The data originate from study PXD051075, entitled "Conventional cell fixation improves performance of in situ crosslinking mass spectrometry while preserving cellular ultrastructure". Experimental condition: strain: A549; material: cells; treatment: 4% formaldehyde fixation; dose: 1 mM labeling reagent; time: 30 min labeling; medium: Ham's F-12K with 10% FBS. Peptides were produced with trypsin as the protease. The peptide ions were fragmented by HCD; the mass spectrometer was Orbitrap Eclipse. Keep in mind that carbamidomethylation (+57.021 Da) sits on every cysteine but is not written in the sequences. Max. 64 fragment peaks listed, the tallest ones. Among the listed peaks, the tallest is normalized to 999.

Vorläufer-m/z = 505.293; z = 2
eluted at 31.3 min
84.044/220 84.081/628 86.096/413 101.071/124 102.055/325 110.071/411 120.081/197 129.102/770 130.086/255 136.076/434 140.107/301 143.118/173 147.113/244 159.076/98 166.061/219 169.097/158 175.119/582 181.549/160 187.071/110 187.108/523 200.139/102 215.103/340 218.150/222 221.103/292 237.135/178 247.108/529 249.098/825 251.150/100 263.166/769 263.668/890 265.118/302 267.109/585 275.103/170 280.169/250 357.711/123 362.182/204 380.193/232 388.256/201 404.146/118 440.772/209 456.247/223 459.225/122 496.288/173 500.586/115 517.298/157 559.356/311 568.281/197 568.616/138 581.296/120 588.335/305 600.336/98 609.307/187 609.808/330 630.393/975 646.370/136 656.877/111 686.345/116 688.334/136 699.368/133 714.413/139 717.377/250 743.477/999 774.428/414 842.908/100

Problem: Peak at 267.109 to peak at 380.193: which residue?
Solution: Peak-to-peak difference 113.084; matches leucine or isoleucine (L/I), residue mass 113.084.

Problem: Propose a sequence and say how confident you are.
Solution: EHLLQTLR (fairly high)

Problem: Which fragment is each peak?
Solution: imm. E-H2O 84.044, imm. L/I 86.096, imm. Q 101.071, a1 102.055, imm. H 110.071, y1 175.119, b2-H2O 249.098, b2 267.109, b3-H2O 362.182, b3 380.193, y7^2 440.772, parent-H2O^2 496.288, y5 630.393, y6 743.477

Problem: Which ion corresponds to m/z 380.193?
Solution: m/z 380.193, ion b3, the first 3 residues (EHL), charge 1+.